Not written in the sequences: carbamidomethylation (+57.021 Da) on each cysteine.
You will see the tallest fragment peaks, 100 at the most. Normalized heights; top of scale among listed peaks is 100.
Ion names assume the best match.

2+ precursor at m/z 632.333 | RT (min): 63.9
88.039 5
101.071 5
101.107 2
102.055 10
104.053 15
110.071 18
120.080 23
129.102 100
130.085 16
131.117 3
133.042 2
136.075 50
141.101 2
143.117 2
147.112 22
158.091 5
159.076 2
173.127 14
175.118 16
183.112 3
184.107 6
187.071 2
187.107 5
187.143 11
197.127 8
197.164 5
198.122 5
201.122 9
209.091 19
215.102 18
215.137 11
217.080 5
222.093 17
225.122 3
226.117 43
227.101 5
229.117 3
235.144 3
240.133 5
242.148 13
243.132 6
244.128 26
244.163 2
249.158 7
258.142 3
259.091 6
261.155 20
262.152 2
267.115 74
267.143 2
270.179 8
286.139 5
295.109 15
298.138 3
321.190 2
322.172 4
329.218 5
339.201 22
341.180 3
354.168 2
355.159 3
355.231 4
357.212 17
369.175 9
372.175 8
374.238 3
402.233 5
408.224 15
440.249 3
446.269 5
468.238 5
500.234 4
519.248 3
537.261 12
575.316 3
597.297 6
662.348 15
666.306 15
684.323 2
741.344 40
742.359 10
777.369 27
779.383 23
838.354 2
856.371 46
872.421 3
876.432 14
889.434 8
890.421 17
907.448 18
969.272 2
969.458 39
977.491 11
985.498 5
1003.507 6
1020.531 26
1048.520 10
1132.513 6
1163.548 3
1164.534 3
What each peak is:
129.102  y1-18
226.117  b2-18
1020.531  y8
244.128  b2
120.080  Imm-F
779.383  y6
339.201  b3-18
147.112  y1
261.155  y2
907.448  y7
890.421  y7-17
357.212  b3
130.085  y1-17
408.224  y3
666.306  y5
537.261  y4
102.055  Imm-E
889.434  y7-18
372.175  int. LEE
1003.507  b8
101.071  Imm-Q
329.218  a3
227.101  b2-17
88.039  a1
985.498  b8-18
500.234  int. QLEE
355.231  int. LQL
101.107  Imm-K
Peptide call: DKLQLEEFNK
Match probability: 0.99
Mods: none; Monoisotopic mass: 1262.6507 Da; Matched intensity: 41%; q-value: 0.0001; Protein: Adk (MEDL_29459, A0A8S3S612); Measured neutral mass: 1262.651 Da

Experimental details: The sample comes from Mytilus edulis. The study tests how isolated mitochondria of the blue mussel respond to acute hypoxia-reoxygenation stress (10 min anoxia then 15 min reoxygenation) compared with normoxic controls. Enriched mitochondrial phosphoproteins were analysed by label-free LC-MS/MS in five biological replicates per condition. Experimental condition: material: digestive gland mitochondria; extract: phosphoprotein enrichment; treatment: normoxic control. Protease for the digest: trypsin. Instrument = Q Exactive.